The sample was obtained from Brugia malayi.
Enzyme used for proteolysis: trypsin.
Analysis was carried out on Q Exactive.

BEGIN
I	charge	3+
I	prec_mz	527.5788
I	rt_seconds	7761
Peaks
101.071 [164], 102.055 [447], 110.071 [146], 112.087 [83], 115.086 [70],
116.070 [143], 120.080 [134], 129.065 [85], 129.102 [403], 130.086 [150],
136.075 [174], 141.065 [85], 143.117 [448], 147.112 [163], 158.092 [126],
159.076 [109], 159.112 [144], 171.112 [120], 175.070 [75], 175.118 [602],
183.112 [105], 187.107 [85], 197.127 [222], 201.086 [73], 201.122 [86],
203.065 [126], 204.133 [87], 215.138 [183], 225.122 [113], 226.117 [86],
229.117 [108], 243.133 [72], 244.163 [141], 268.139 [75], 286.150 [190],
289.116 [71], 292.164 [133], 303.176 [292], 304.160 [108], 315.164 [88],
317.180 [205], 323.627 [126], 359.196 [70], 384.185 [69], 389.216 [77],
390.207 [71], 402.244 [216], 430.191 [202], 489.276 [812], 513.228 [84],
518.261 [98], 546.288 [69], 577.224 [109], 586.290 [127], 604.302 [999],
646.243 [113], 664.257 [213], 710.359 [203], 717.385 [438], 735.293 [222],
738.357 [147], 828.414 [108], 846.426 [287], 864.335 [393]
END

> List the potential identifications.
KADDM[Oxidation]SAELDSVQR [0.99]

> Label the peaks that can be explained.
101.071	imm Q
102.055	imm E
112.087	imm R-NH3
141.065	internal SA-H2O
158.092	y1-NH3
159.076	internal SA
159.112	internal SV-CO
175.070	internal DS-CO
175.118	y1
183.112	b2-NH3
187.107	internal SV
201.086	internal AE
201.122	internal LD-CO
203.065	internal DS
215.138	internal EL-CO
225.122	internal EL-H2O
229.117	internal LD
243.133	internal EL
286.150	y2-NH3
289.116	b5^2
303.176	y2
315.164	b3
323.627	b6-H2O^2
359.196	y6^2
402.244	y3
430.191	b4
489.276	y4
513.228	b5-CH4SO
577.224	b5
586.290	y5-H2O
604.302	y5
646.243	b6-H2O
664.257	b6
717.385	y6
735.293	b7
828.414	y7-H2O
846.426	y7
864.335	b8

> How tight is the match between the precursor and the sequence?
Taking 527.5789 as the calculated m/z, the error equals -0.1 ppm.